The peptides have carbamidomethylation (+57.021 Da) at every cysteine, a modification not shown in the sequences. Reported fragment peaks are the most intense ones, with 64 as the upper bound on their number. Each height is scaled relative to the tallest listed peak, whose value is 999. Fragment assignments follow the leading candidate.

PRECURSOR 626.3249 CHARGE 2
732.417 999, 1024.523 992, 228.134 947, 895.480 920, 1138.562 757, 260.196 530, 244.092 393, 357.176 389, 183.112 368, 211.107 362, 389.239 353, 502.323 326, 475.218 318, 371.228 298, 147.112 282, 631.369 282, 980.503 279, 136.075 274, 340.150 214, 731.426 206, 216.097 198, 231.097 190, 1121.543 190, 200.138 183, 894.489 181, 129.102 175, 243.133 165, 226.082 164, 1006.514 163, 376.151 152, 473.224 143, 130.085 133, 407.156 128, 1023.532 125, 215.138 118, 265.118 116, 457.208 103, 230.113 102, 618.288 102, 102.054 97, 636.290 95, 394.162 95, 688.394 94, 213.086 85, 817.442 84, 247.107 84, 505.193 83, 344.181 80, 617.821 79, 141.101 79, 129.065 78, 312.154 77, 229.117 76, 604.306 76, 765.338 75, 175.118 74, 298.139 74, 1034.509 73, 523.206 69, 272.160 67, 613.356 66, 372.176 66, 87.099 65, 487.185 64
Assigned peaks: [(147.112, "y(1)"), (260.196, "y(2)"), (389.239, "y(3)"), (502.323, "y(4)"), (631.369, "y(5)"), (732.417, "y(6)"), (895.480, "y(7)"), (1024.523, "y(8)"), (1138.562, "y(9)"), (228.134, "b(2)"), (357.176, "b(3)"), (129.102, "y(1)-H2O"), (130.085, "y(1)-NH3"), (371.228, "y(3)-H2O"), (613.356, "y(5)-H2O"), (1006.514, "y(8)-H2O"), (1121.543, "y(9)-NH3"), (211.107, "b(2)-NH3"), (340.150, "b(3)-NH3"), (200.138, "a(2)"), (617.821, "precursor-NH3^2"), (213.086, "int TQ[Deamidated]-H2O"), (215.138, "int Q[Deamidated]I-CO"), (216.097, "int NE-CO"), (226.082, "int NE-H2O"), (231.097, "int TQ[Deamidated]"), (243.133, "int Q[Deamidated]I"), (244.092, "int NE"), (247.107, "int YT-H2O"), (265.118, "int YT"), (344.181, "int TQ[Deamidated]I"), (372.176, "int Q[Deamidated]IE"), (376.151, "int EYT-H2O"), (394.162, "int EYT"), (407.156, "int NEY"), (473.224, "int TQ[Deamidated]IE"), (523.206, "int EYTQ[Deamidated]"), (102.054, "immonium E"), (136.075, "immonium Y")]
Interpretation: INEYTQ[Deamidated]IELK (99%)
Modifications: deamidation on Q6
Share of listed intensity explained: 79%
Cleavages seen: 9 of 9

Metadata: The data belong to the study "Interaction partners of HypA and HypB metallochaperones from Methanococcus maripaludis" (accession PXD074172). Taxonomy: Methanococcus maripaludis. Sample details: material: Strep-Tactin affinity-purified protein complexes. Proteins were subjected to digestion with trypsin. These spectra were measured on Orbitrap Fusion Lumos.